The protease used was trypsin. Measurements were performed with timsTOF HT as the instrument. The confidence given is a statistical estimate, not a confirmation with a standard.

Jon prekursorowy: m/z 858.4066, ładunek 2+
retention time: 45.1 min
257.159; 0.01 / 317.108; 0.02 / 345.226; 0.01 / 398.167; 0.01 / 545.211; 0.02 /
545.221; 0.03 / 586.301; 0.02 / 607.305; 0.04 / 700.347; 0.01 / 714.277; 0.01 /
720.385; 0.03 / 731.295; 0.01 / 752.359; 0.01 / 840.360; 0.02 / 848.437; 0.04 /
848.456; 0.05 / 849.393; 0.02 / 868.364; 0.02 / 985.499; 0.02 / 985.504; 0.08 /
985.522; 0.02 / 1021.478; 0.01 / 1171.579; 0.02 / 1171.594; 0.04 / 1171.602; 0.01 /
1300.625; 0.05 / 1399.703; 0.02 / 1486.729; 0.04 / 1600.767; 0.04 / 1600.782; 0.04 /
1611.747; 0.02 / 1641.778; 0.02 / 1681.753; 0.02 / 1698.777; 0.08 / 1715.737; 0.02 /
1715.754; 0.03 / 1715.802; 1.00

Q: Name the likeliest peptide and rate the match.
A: DNSVEWHQIMMAVR [almost certain]

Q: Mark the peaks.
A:
1715.802  prec
985.504  y8
848.456  y7
1300.625  y10
1600.767  y13
607.305  y5
1171.594  y9
1486.729  y12
545.221  b5
720.385  y6
1399.703  y11
868.364  b7
849.393  prec-H2O 2+
586.301  y9 2+
317.108  b3
840.360  a7
398.167  b4-H2O
345.226  y3
700.347  y11 2+
257.159  y2-NH3
714.277  b6-NH3
731.295  b6